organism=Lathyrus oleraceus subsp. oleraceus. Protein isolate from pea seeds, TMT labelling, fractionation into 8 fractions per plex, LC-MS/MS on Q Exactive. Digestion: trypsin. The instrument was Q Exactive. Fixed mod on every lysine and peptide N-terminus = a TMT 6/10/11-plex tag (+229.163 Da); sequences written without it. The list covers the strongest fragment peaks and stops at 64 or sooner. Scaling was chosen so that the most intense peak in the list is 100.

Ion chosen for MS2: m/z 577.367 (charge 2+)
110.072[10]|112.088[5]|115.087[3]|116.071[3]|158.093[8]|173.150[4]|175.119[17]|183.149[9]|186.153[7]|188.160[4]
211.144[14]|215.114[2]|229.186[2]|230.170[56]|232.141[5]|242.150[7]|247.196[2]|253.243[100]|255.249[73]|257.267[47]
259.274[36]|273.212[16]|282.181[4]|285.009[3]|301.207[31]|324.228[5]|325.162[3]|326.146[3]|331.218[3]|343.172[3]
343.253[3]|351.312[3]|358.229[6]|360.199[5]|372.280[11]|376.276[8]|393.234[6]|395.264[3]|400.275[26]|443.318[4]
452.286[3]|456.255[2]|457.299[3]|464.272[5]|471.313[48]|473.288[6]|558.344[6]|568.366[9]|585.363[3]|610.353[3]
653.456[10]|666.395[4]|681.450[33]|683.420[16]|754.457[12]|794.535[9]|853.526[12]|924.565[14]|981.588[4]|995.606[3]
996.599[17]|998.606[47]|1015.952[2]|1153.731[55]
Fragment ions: y1 at 175.119 | y2 at 232.141 | y3 at 360.199 | y4 at 473.288 | y6 at 683.420 | y7 at 754.457 | y8 at 853.526 | b1 at 301.207 | b2 at 400.275 | b3 at 471.313 | b4 at 568.366 | b5 at 681.450 | b6 at 794.535 | y1-NH3 at 158.093 | y2-NH3 at 215.114 | y3-NH3 at 343.172 | y4-NH3 at 456.255 | y6-NH3 at 666.395 | a1 at 273.212 | a2 at 372.280 | a3 at 443.318 | a5 at 653.456 | precursor at 1153.731 | internal API at 282.181 | internal PII at 324.228 | internal APII at 395.264 | internal PIIQ at 452.286 | R-NH3 immonium at 112.088 | whole tag at 230.170
Suggested sequence: AVAPIIQGR (0.99)
PTMs: only the fixed ones
Formula: C49[13C]4H93N14[15N]O13
Theoretical neutral mass: 1152.7182 Da
Bonds covered: 8 of 8
Neutral mass: 1152.719 Da
Order not shown by the fragments: none